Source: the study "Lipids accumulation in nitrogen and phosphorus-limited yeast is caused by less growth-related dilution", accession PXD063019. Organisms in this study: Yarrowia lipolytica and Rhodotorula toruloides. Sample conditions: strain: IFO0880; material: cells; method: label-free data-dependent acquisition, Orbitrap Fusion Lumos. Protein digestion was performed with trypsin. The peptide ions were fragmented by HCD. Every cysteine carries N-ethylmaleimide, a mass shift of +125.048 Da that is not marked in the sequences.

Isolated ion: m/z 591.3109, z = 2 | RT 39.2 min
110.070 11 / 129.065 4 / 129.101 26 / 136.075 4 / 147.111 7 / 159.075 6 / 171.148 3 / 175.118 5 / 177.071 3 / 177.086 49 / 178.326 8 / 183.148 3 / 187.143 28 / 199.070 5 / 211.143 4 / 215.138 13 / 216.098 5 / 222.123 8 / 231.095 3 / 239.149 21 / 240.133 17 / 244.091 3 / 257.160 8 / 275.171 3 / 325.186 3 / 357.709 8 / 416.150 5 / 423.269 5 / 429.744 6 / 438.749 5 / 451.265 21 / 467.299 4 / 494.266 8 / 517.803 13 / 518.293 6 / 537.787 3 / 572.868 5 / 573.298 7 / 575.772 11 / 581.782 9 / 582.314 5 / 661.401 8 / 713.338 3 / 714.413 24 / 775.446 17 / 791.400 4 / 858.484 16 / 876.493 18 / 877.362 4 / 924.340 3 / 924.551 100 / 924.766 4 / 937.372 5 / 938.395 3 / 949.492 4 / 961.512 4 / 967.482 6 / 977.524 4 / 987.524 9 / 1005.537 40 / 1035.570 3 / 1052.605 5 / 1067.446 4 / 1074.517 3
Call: TIVHPLNTESA
Estimated probability: 0.99
Modifications: none
Elemental formula: C51H84N14O18
Theoretical neutral mass: 1180.6088 Da
Precursor error: -1.3 ppm
Matched intensity: 44%
Bond coverage: 6 of 10
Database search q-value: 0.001
Neutral mass: 1180.607 Da
Termini: one end was not made by the enzyme
Stretches of unproven order: T1-I2, V3-H4, P5-L6, S10-A11
Ions assigned: 177.086 -> y2 | 1005.537 -> b9 | 187.143 -> a2 | 451.265 -> b4 | 876.493 -> b8 | 775.446 -> b7 | 858.484 -> b8-H2O | 215.138 -> b2 | 110.070 -> imm H | 987.524 -> b9-H2O | 494.266 -> b9-H2O^2 | 661.401 -> b6 | 429.744 -> b8-H2O^2 | 159.075 -> y2-H2O | 967.482 -> y9 | 438.749 -> b8^2 | 423.269 -> a4 | 216.098 -> NT internal | 211.143 -> PL internal | 231.095 -> TE internal | 713.338 -> y7-H2O | 537.787 -> b10-H2O^2 | 325.186 -> PLN internal | 183.148 -> PL-CO internal